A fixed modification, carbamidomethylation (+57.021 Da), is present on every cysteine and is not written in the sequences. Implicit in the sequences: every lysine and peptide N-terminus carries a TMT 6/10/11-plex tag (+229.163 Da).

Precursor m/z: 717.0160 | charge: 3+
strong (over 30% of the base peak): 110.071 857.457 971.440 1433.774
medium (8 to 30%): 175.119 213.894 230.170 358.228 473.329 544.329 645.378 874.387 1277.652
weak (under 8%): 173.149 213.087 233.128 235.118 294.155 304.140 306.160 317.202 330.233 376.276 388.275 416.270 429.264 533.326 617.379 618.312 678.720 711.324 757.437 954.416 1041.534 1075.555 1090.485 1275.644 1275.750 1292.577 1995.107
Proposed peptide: SVQTPDPSHPYGFSNMR
Posterior probability: 0.99
Could also be: -
Modified residues: only the fixed ones
Elemental formula: C91[13C]4H142N25[15N]O29S
Monoisotopic mass: 2148.0261 Da
Precursor mass error: +0.0 ppm
Intensity explained: 61%
From protein: Proton-coupled zinc antiporter SLC30A9, mitochondrial (SLC30A9, Q6PML9)
Species: Homo sapiens
Order not shown by the fragments: P5-D6, P7-S8, G12-N15
Marked peaks: 971.440 [y8], 110.071 [Imm-H], 857.457 [b6], 230.170 [intact tag], 645.378 [b4], 544.329 [b3], 175.119 [y1], 874.387 [y7], 306.160 [y2], 416.270 [b2], 711.324 [y6], 1041.534 [b8], 317.202 [b1], 1275.644 [b10], 213.087 [int. PD], 1090.485 [y9-H2O], 1292.577 [y11], 388.275 [a2], 954.416 [y8-NH3], 617.379 [a4], 235.118 [int. HP]

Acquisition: The sample was prepared from Homo sapiens. Sample details: material: esophageal biopsy; multiplexed: Barrett's esophagus, paired adjacent normal and non-Barrett's control biopsies. Peptides were produced with trypsin as the protease. The mass spectrometer used for acquisition was Q Exactive HF-X. Fragment peaks have been charge-reduced to 1+ wherever their charge could be determined.